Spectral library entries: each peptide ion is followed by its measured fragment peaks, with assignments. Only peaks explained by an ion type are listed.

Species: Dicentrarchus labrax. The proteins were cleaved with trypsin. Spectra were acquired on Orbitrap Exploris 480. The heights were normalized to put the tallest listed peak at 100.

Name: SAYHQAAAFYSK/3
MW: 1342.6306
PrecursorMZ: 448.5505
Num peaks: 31
120.081 53 F immonium
129.102 31 y1-H2O
130.086 13 y1-NH3
131.081 100 a2
136.076 49 Y immonium
147.113 25 y1
159.077 26 b2
191.118 6 internal AF-CO
216.132 11 y2-H2O
219.113 6 internal AF
234.145 42 y2
266.125 9 internal HQ
273.134 11 internal YH-CO
301.130 44 internal YH
372.166 7 internal AYH
397.208 39 y3
429.187 12 internal YHQ
459.199 6 b4
500.224 8 internal AYHQ
511.755 24 y9++
544.278 21 y4
587.255 11 b5
593.283 8 y10++
615.313 26 y5
658.289 16 b6
686.350 16 y6
729.330 10 b7
757.388 20 y7
800.374 6 b8
868.424 13 y8-NH3
885.448 19 y8
Match confidence: near certain, 99%

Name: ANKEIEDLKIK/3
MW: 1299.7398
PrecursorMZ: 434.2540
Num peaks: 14
129.102 100 y1-H2O
130.086 25 y1-NH3
147.113 35 y1
158.092 8 a2
169.061 6 b2-NH3
186.087 6 b2
242.186 9 y2-H2O
251.192 17 y4++
260.197 11 y2
388.292 10 y3
443.229 7 b4
501.376 7 y4
616.400 14 y5
745.445 10 y6
Match confidence: near certain, 99%